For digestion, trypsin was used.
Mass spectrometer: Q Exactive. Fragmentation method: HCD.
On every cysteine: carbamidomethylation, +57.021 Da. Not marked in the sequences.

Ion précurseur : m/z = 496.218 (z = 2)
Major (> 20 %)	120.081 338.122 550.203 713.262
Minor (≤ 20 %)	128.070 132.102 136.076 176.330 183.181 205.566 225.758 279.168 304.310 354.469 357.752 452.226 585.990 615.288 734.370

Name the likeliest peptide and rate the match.
RT[+79.9663]PDYFL
Est. probability: 0.99
Alternative assignments: none found

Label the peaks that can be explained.
- immonium F, 120.081
- y1, 132.102
- immonium Y, 136.076
- y2, 279.168
- b2, 338.122
- b4-H3PO4, 452.226
- b4, 550.203
- b5-H3PO4, 615.288
- b5, 713.262